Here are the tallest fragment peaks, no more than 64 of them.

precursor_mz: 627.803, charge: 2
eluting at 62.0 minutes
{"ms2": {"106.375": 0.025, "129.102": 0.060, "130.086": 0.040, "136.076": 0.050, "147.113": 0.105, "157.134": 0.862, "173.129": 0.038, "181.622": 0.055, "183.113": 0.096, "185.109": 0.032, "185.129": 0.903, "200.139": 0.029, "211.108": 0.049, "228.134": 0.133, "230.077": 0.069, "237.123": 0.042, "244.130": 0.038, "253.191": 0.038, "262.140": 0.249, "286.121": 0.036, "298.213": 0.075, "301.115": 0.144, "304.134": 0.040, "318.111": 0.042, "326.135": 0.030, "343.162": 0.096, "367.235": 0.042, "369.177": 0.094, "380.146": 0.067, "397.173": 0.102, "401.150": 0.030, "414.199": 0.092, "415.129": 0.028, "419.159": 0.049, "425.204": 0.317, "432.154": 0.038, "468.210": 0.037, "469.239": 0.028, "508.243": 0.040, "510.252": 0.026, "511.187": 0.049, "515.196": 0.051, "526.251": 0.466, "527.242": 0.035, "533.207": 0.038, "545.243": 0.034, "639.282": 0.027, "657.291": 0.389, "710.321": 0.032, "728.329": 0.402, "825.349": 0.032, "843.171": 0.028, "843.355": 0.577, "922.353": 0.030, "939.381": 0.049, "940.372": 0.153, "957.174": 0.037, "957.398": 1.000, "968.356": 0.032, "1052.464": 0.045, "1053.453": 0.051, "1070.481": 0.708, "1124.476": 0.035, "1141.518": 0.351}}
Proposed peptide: LALNDAMTYDK 99%
Modifications: none
Chemical formula: C54H87N13O19S
Theoretical neutral mass: 1253.5962 Da
Explained intensity: 88%
Bonds covered: 10 of 10
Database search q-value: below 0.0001
Order not shown by the fragments: none
Interpreted peaks:
129.102,y1-H2O
130.086,y1-NH3
136.076,Y immonium
147.113,y1
157.134,a2
185.129,b2
200.139,LN-CO internal
228.134,LN internal
230.077,ND internal
244.130,y2-H2O
262.140,y2
286.121,AMT-H2O internal
298.213,b3
301.115,NDA internal
304.134,AMT internal
318.111,DAM internal
343.162,LND internal
380.146,TYD internal
414.199,ALND internal
419.159,DAMT internal
425.204,y3
432.154,NDAM internal
508.243,y4-H2O
510.252,b5-NH3
511.187,MTYD internal
526.251,y4
639.282,y5-H2O
657.291,y5
710.321,y6-H2O
728.329,y6
825.349,y7-H2O
843.355,y7
939.381,y8-H2O
940.372,y8-NH3
957.398,y8
1052.464,y9-H2O
1053.453,y9-NH3
1070.481,y9
1141.518,y10

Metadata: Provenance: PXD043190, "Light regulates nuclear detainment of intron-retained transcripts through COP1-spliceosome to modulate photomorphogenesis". Organism: Arabidopsis thaliana. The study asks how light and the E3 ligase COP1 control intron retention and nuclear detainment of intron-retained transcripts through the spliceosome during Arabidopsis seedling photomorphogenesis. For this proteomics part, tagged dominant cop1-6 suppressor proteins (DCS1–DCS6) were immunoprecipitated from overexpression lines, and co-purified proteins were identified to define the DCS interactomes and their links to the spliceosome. Sample conditions: genotype: DCS2 overexpression (YFP tag); treatment: immunoprecipitation bait DCS2 (YFP tag). enzyme=trypsin. Precursors were fragmented using HCD; instrument: Orbitrap Fusion.